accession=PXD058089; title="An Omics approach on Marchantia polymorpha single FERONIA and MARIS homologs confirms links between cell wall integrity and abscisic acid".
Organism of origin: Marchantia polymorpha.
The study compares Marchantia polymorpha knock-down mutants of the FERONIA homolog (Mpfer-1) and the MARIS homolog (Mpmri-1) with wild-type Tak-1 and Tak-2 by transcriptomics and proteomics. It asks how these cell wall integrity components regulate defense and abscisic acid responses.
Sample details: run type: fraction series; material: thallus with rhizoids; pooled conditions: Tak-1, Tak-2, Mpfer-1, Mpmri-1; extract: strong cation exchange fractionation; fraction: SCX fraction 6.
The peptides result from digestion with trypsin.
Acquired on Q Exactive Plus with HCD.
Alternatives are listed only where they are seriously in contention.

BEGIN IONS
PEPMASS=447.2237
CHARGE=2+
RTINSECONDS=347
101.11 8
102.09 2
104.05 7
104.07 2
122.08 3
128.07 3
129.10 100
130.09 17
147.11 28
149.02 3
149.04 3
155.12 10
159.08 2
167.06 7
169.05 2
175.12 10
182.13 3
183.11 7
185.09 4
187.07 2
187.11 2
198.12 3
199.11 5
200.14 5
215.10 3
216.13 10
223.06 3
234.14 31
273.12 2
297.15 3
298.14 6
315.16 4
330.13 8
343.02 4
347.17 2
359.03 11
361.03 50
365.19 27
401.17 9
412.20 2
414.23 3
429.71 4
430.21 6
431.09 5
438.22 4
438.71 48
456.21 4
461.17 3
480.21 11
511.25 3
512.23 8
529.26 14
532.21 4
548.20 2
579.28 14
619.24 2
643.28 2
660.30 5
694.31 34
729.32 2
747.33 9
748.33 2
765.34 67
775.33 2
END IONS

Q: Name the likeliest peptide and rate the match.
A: KADVDMSK
Assignment confidence: very high, 99%
Could also be: -

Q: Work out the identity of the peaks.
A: [(129.10, "y1-18"), (765.34, "y7"), (438.71, "prec-17^2"), (694.31, "y6"), (234.14, "y2"), (147.11, "y1"), (365.19, "y3"), (130.09, "y1-17"), (579.28, "y5"), (529.26, "b5"), (480.21, "y4"), (216.13, "y2-18"), (401.17, "internal ADVD"), (747.33, "b7"), (101.11, "a1"), (330.13, "internal DVD"), (512.23, "b5-17"), (104.05, "imm M"), (183.11, "b2-17"), (298.14, "b3-17"), (199.11, "b4-17^2"), (200.14, "b2"), (660.30, "b6"), (438.22, "prec-18^2"), (315.16, "b3"), (215.10, "internal DV"), (414.23, "b4"), (297.15, "b3-18"), (461.17, "internal DVDM"), (182.13, "b2-18"), (511.25, "b5-18"), (187.07, "internal AD"), (159.08, "internal AD-28"), (347.17, "y3-18"), (643.28, "b6-17"), (187.11, "internal DV-28"), (729.32, "b7-18")]

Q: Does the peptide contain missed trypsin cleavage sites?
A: Missed cleavages: 1; C-terminal to K1.